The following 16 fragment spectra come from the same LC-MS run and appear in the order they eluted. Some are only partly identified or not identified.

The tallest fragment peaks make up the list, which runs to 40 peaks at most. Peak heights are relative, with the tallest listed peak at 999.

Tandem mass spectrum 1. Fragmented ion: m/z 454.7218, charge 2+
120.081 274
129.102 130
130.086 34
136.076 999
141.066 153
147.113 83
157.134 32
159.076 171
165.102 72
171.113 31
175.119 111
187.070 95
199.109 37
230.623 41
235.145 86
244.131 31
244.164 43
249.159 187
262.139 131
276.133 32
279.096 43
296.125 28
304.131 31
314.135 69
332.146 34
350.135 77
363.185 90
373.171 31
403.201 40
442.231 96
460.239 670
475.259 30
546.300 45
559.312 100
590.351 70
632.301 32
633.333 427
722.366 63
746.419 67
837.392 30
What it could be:
1) ADYVPTDK (prob. 99%)
Modifications: none
Calculated mass: 907.4287 Da
Mass error: +0.4 ppm
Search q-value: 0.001
Precursor neutral mass: 907.429 Da
Peaks accounted for:
* 147.113 = y1 +K
* 262.139 = y2 +D
* 363.185 = y3 +T
* 460.239 = y4 +P
* 230.623 = y4++
* 559.312 = y5 +V
* 722.366 = y6 +Y
* 837.392 = y7 +D
* 187.070 = b2 +AD
* 350.135 = b3 +Y
* 129.102 = y1-H2O
* 130.086 = y1-NH3
* 244.131 = y2-H2O
* 442.231 = y4-H2O
* 159.076 = a2
* 171.113 = int. PT-CO
* 199.109 = int. PT
* 279.096 = int. DY
* 296.125 = int. PTD-H2O
* 314.135 = int. PTD
* 136.076 = immonium Y

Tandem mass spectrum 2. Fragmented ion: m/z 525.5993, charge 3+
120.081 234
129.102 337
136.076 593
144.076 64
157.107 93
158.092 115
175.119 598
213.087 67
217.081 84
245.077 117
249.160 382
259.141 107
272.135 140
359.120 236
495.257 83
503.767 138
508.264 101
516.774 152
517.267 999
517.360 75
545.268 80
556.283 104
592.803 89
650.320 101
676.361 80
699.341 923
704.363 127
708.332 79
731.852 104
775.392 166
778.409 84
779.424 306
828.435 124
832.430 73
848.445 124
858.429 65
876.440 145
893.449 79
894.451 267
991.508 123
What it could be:
1) LYDENLKPGPGSER (prob. 60%)
Precursor neutral mass: 1573.776 Da
Peaks accounted for:
* 175.119 = y1 +R
* 545.268 = y5
* 699.341 = y7 +PG
* 876.440 = b7
* 592.803 = b11++
* 157.107 = y1-H2O
* 158.092 = y1-NH3
* 259.141 = b2-H2O
* 858.429 = b7-H2O
* 249.160 = a2
* 359.120 = int. DEN
* 136.076 = immonium Y

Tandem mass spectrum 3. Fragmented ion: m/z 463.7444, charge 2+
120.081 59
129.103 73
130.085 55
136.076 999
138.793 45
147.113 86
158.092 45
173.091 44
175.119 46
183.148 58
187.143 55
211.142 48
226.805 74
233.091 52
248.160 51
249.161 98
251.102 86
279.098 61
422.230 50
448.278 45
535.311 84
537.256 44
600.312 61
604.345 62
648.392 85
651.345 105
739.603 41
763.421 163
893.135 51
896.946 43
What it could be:
1) YDLSSLTK (prob. 99%)
Modifications: none
Calculated mass: 925.4757 Da
Mass error: -1.5 ppm
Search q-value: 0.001
Source protein: ASPARTIC PROTEASE IN GUARD CELL 1-like (OLEA9_A087094, A0A8S0S7R2)
Protein's organism: Olea europaea
Precursor neutral mass: 925.474 Da
Peaks accounted for:
* 147.113 = y1 +K
* 248.160 = y2 +T
* 448.278 = y4 +SL
* 535.311 = y5 +S
* 648.392 = y6 +L
* 763.421 = y7 +D
* 279.098 = b2 +YD
* 129.103 = y1-H2O
* 130.085 = y1-NH3
* 251.102 = a2
* 136.076 = immonium Y

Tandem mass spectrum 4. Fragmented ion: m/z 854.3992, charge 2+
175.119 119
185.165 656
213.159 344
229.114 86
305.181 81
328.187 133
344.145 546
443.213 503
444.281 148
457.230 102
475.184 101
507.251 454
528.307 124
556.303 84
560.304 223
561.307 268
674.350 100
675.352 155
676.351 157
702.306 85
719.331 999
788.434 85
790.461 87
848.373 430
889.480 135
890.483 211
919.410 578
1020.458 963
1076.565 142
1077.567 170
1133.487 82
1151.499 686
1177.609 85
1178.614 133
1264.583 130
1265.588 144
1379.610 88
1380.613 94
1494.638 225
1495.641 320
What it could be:
1) VIDDLMTAEPDSSSAR with an M+1 precursor (prob. 99%)
Modifications: none
Calculated mass: 1705.7829 Da
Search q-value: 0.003
Source protein: Dirigent protein (OLEA9_A112135, A0A8S0TCX9)
Protein's organism: Olea europaea
Precursor neutral mass: 1706.784 Da (M+1 peak)
Peaks accounted for:
* 175.119 = y1 +R
* 507.251 = y5
* 719.331 = y7 +PD
* 848.373 = y8 +E
* 919.410 = y9 +A
* 1020.458 = y10 +T
* 1151.499 = y11 +M
* 1264.583 = y12 +L
* 1379.610 = y13 +D
* 1494.638 = y14 +D
* 213.159 = b2 +VI
* 328.187 = b3 +D
* 443.213 = b4 +D
* 556.303 = b5 +L
* 702.306 = y7-NH3
* 1133.487 = y11-H2O
* 185.165 = a2
* 344.145 = int. IDD
* 457.230 = int. IDDL
* 475.184 = int. DDLM
* 1265.588 = y12 isotope
* 1380.613 = y13 isotope
* 1495.641 = y14 isotope

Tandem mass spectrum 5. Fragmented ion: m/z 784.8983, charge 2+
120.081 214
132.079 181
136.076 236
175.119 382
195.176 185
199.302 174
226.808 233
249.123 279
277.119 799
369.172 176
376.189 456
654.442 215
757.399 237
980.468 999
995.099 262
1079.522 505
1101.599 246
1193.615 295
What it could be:
1) EFVIVGGGNSAGYAAR with an M+1 precursor (prob. 90%)
Modifications: none
Calculated mass: 1566.7791 Da
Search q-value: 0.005
Source protein: monodehydroascorbate reductase (NADH) (OLEA9_A103723, A0A8S0U2B1)
Protein's organism: Olea europaea
Precursor neutral mass: 1567.782 Da (M+1 peak)
Peaks accounted for:
* 175.119 = y1 +R
* 980.468 = y11
* 1079.522 = y12 +V
* 277.119 = b2 +EF
* 376.189 = b3 +V
* 249.123 = a2
* 120.081 = immonium F
* 136.076 = immonium Y

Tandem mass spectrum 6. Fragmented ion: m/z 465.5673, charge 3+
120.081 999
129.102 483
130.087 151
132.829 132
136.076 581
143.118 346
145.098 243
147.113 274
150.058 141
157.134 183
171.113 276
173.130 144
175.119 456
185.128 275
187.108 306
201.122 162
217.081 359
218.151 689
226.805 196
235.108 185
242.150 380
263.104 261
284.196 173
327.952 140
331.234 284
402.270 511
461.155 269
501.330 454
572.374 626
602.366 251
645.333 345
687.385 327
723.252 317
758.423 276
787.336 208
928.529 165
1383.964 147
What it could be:
1) FDSEEDVAVALAK with an M+1 precursor (prob. 99%)
Modifications: none
Calculated mass: 1392.6773 Da
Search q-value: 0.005
Precursor neutral mass: 1393.680 Da (M+1 peak)
Peaks accounted for:
* 147.113 = y1 +K
* 218.151 = y2 +A
* 331.234 = y3 +L
* 402.270 = y4 +A
* 501.330 = y5 +V
* 572.374 = y6 +A
* 263.104 = b2 +FD
* 723.252 = b6
* 129.102 = y1-H2O
* 130.087 = y1-NH3
* 201.122 = y2-NH3
* 235.108 = a2
* 143.118 = int. VA-CO
* 157.134 = int. AL-CO
* 171.113 = int. VA
* 185.128 = int. AL
* 217.081 = int. SE
* 242.150 = int. AVA
* 284.196 = int. VAL
* 120.081 = immonium F

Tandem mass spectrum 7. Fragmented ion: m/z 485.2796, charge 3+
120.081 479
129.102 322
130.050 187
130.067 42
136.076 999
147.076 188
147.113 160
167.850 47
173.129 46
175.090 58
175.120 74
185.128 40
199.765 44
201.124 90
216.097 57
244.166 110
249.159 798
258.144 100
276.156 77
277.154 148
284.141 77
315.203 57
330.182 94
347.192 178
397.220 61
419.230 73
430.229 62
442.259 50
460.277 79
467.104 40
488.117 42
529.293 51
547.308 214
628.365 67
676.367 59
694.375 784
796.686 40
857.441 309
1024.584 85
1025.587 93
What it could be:
1) MAVKPWLVVDAPK (prob. 90%)
Modifications: none
Calculated mass: 1452.8163 Da
Mass error: +0.5 ppm
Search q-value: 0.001
Source protein: Lactoylglutathione lyase glyoxalase I family (OLEA9_A080498, A0A8S0QBF4)
Protein's organism: Olea europaea
Precursor neutral mass: 1452.817 Da
Peaks accounted for:
* 147.113 = y1 +K
* 244.166 = y2 +P
* 315.203 = y3 +A
* 430.229 = y4 +D
* 529.293 = y5 +V
* 628.365 = y6 +V
* 1024.584 = b9
* 129.102 = y1-H2O
* 284.141 = b3-H2O
* 175.090 = a2
* 1025.587 = b9 isotope

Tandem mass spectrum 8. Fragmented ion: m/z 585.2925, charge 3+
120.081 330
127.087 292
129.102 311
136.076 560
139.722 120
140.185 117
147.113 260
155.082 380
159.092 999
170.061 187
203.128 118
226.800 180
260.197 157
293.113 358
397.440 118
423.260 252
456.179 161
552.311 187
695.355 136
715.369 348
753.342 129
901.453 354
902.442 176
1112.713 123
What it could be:
1) GPLQNENVWYEYIK with an M+1 precursor (prob. 95%)
Modifications: none
Calculated mass: 1751.8519 Da
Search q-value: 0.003
Source protein: Ricin B, lectin domain, Glycoside hydrolase (OLEA9_A045897, A0A8S0R3V0)
Protein's organism: Olea europaea
Precursor neutral mass: 1752.856 Da (M+1 peak)
Peaks accounted for:
* 147.113 = y1 +K
* 260.197 = y2 +I
* 423.260 = y3 +Y
* 552.311 = y4 +E
* 715.369 = y5 +Y
* 901.453 = y6 +W
* 155.082 = b2 +GP
* 753.342 = b7
* 129.102 = y1-H2O
* 127.087 = a2
* 293.113 = int. YE
* 456.179 = int. YEY
* 136.076 = immonium Y
* 159.092 = immonium W

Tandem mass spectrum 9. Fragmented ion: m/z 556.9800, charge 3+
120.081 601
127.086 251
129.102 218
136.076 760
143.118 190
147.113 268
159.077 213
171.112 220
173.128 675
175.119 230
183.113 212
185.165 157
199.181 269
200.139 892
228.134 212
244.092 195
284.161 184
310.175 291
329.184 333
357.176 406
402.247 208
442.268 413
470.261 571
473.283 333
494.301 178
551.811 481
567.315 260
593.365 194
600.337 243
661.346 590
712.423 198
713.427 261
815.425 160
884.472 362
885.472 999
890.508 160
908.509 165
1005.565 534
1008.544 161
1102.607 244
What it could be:
1) LGN(+0.98)ALPPPSEVVALYK (prob. 95%)
Modifications: deamidation on N3
Calculated mass: 1667.9134 Da
Mass error: +2.8 ppm
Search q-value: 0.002
Source protein: Glucan endo-1,3-beta-glucosidase, acidic-like (OLEA9_A066957, A0A8S0T8E1)
Protein's organism: Olea europaea
Precursor neutral mass: 1667.918 Da
Peaks accounted for:
* 147.113 = y1 +K
* 310.175 = y2 +Y
* 494.301 = y4 +AL
* 593.365 = y5 +V
* 908.509 = y8 +SEV
* 1005.565 = y9 +P
* 1102.607 = y10 +P
* 551.811 = y10++
* 600.337 = y11++ +P
* 171.112 = b2 +LG
* 357.176 = b4 +N(+0.98)A
* 470.261 = b5 +L
* 567.315 = b6 +P
* 129.102 = y1-H2O
* 143.118 = a2
* 329.184 = a4
* 442.268 = a5
* 244.092 = int. GN(+0.98)A
* 136.076 = immonium Y

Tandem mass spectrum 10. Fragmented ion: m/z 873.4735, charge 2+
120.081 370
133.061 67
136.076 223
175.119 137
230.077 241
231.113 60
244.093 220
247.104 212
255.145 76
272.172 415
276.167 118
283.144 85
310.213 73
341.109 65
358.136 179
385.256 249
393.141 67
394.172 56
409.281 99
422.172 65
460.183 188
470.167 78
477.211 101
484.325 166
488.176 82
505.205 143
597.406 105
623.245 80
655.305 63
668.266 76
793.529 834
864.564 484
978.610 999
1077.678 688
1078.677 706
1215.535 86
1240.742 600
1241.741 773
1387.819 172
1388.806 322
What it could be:
1) GGDQFYVNAPVIVIPR with an M+1 precursor (prob. 99%)
Modifications: none
Calculated mass: 1743.9308 Da
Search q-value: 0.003
Source protein: Aspartyl protease family 1-like (OLEA9_A018714, A0A8S0UXH0)
Protein's organism: Olea europaea
Precursor neutral mass: 1744.932 Da (M+1 peak)
Peaks accounted for:
* 175.119 = y1 +R
* 272.172 = y2 +P
* 385.256 = y3 +I
* 484.325 = y4 +V
* 597.406 = y5 +I
* 793.529 = y7 +PV
* 864.564 = y8 +A
* 978.610 = y9 +N
* 1077.678 = y10 +V
* 1240.742 = y11 +Y
* 1387.819 = y12 +F
* 230.077 = b3 +GGD
* 358.136 = b4 +Q
* 505.205 = b5 +F
* 668.266 = b6 +Y
* 255.145 = y2-NH3
* 341.109 = b4-NH3
* 488.176 = b5-NH3
* 477.211 = a5
* 244.093 = int. DQ
* 310.213 = int. PVI
* 409.281 = int. PVIV
* 120.081 = immonium F
* 136.076 = immonium Y
* 1078.677 = y10 isotope
* 1241.741 = y11 isotope

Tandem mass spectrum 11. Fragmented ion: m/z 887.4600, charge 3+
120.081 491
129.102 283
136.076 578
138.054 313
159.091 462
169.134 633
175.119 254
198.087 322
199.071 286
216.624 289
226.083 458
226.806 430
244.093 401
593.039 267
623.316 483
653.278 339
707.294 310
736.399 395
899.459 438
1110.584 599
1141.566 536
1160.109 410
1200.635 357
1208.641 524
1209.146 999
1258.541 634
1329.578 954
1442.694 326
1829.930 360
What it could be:
1) QDPVGILRPNWLEGANYLGQQYK with an M+1 precursor (prob. 90%)
Modifications: none
Calculated mass: 2658.3554 Da
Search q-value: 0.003
Source protein: Transferase, transferring glycosyl groups (OLEA9_A002750, A0A8S0U924)
Protein's organism: Olea europaea
Precursor neutral mass: 2659.358 Da (M+1 peak)
Peaks accounted for:
* 623.316 = y5
* 736.399 = y6 +L
* 899.459 = y7 +Y
* 1141.566 = y10 +GAN
* 1110.584 = y19++
* 1160.109 = y20++ +V
* 1208.641 = y21++ +P
* 244.093 = b2 +QD
* 129.102 = y1-H2O
* 226.083 = b2-H2O
* 136.076 = immonium Y
* 159.091 = immonium W
* 1209.146 = y21++ isotope

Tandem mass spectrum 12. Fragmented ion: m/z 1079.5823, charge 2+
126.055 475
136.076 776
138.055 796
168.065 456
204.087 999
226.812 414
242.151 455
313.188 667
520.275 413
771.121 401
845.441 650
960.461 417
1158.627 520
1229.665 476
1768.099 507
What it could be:
1) QLAYPEAVLLVDPVEPEFK with an M+1 precursor (prob. 90%)
Modifications: none
Calculated mass: 2156.1405 Da
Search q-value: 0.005
Precursor neutral mass: 2157.150 Da (M+1 peak)
Peaks accounted for:
* 520.275 = y4
* 845.441 = y7 +PVE
* 960.461 = y8 +D
* 242.151 = b2 +QL
* 313.188 = b3 +A
* 136.076 = immonium Y

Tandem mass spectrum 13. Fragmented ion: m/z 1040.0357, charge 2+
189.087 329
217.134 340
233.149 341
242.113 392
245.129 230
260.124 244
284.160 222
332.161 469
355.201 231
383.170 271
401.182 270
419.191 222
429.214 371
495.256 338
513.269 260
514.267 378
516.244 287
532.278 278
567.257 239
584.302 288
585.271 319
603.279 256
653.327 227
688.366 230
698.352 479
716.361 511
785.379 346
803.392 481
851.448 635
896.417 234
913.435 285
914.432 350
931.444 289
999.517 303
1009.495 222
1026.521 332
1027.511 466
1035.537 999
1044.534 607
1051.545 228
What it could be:
1) TASLSAANSQIPSPFSSLSTL (prob. 90%)
Modifications: none
Calculated mass: 2078.0532 Da
Mass error: +1.8 ppm
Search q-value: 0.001
Source protein: Peroxidase (OLEA9_A000398, A0A8S0QYF1)
Protein's organism: Olea europaea
Precursor neutral mass: 2078.057 Da
Peaks accounted for:
* 233.149 = y2 +TL
* 851.448 = y8
* 1035.537 = y10 +PS
* 260.124 = b3 +TAS
* 716.361 = b8
* 803.392 = b9 +S
* 931.444 = b10 +Q
* 1044.534 = b11 +I
* 242.113 = b3-H2O
* 355.201 = b4-H2O
* 513.269 = b6-H2O
* 584.302 = b7-H2O
* 698.352 = b8-H2O
* 785.379 = b9-H2O
* 913.435 = b10-H2O
* 914.432 = b10-NH3
* 1026.521 = b11-H2O
* 1027.511 = b11-NH3
* 688.366 = a8
* 189.087 = int. ST
* 217.134 = int. PF-CO
* 245.129 = int. PF
* 332.161 = int. SPF
* 419.191 = int. SPFS
* 429.214 = int. PSPF
* 516.244 = int. PSPFS
* 532.278 = int. PFSSL
* 603.279 = int. PSPFSS

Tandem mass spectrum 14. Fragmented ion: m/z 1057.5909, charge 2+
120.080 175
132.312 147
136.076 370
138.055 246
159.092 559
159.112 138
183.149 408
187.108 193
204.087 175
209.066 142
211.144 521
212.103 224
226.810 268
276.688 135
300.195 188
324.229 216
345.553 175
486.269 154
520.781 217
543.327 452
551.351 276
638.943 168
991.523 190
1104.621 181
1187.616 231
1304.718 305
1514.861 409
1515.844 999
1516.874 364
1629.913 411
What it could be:
1) SVLWNPISIIFSVDGTPIR (prob. 90%)
Modifications: none
Calculated mass: 2113.1572 Da
Mass error: +4.8 ppm
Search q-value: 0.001
Precursor neutral mass: 2113.167 Da
Peaks accounted for:
* 543.327 = y5
* 991.523 = y9
* 1104.621 = y10 +I
* 1304.718 = y12 +SI
* 1514.861 = y14 +PI
* 187.108 = b2 +SV
* 300.195 = b3 +L
* 486.269 = b4 +W
* 159.112 = a2
* 120.080 = immonium F
* 159.092 = immonium W

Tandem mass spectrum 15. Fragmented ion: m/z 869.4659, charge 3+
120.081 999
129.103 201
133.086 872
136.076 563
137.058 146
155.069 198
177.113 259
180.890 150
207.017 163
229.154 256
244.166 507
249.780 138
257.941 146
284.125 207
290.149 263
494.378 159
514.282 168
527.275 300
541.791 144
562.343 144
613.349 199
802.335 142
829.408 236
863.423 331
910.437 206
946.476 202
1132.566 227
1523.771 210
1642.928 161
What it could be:
1) ATEVLVVVEGTLYVGFVTSNPADPK with an M+1 precursor (prob. 90%)
Modifications: none
Calculated mass: 2604.3687 Da
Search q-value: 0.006
Source protein: Germin-like protein (OLEA9_A057967, A0A8S0QHX1)
Protein's organism: Olea europaea
Precursor neutral mass: 2605.376 Da (M+1 peak)
Peaks accounted for:
* 244.166 = y2 +PK
* 527.275 = y5 +PAD
* 829.408 = y8 +TSN
* 1132.566 = y11 +GFV
* 514.282 = b5
* 613.349 = b6 +V
* 129.103 = y1-H2O
* 284.125 = b3-H2O
* 120.081 = immonium F
* 136.076 = immonium Y

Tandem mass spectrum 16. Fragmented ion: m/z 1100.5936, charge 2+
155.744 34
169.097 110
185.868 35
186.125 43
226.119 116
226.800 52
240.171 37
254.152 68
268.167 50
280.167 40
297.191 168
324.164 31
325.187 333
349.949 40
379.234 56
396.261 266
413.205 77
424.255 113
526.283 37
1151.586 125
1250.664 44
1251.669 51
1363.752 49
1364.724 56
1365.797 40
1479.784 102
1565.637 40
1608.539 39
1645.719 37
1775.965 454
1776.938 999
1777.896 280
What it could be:
1) VGPAVPSIDLVLQSESVFWR with an M+1 precursor (prob. 90%)
Modifications: none
Calculated mass: 2198.1736 Da
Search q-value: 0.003
Source protein: Basic 7S globulin-like (OLEA9_A000462, A0A8S0VLB5)
Protein's organism: Olea europaea
Precursor neutral mass: 2199.173 Da (M+1 peak)
Peaks accounted for:
* 1151.586 = y9
* 1250.664 = y10 +V
* 1363.752 = y11 +L
* 1775.965 = y15
* 254.152 = b3 +VGP
* 325.187 = b4 +A
* 424.255 = b5 +V
* 396.261 = a5
* 226.119 = int. GPA
* 268.167 = int. PAV
* 413.205 = int. PSID
* 1251.669 = y10 isotope

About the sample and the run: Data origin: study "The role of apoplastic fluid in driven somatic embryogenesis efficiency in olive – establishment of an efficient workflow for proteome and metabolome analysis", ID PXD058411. The sample was obtained from Olea europaea subsp. europaea. Experimental condition: strain: cultivar Galega vulgar, embryogenic line; material: conditioned culture medium (secretome). Protease for the digest: trypsin. Spectra from Orbitrap Exploris 240.